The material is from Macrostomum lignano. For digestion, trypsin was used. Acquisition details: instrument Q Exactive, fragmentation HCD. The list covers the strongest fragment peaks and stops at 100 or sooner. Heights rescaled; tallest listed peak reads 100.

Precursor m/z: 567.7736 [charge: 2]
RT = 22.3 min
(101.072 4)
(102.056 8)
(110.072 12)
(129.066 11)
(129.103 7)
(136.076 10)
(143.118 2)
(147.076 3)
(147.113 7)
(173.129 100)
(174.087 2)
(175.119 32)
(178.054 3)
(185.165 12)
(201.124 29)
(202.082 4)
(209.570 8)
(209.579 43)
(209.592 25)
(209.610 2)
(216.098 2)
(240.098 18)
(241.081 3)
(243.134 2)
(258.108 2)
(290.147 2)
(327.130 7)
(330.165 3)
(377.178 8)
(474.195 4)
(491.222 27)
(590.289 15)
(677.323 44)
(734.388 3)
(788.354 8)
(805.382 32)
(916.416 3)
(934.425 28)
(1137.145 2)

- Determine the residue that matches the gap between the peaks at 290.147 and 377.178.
  Taking the difference yields 87.031, in agreement with serine (S), residue mass 87.032.

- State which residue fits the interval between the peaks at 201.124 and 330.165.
  The two peaks differ by 129.041; this matches glutamate (E), residue mass 129.043.

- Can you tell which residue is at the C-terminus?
  Arginine [R].

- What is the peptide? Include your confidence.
  SLEQSVNSDR
Posterior probability: 99%

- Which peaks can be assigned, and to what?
  imm(Q) = 101.072, imm(E) = 102.056, a2 = 173.129, internal NS-CO = 174.087, y1 = 175.119, b2 = 201.124, internal NS = 202.082, internal QS = 216.098, internal EQ-H2O = 240.098, internal LE = 243.134, internal EQ = 258.108, y2 = 290.147, b3 = 330.165, y3 = 377.178, y4-NH3 = 474.195, y4 = 491.222, y5 = 590.289, y6 = 677.323, y7-NH3 = 788.354, y7 = 805.382, y8-H2O = 916.416, y8 = 934.425

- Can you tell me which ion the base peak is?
  That peak, m/z 173.129, is a2: the first 2 residues (SL), charge 1+, minus CO.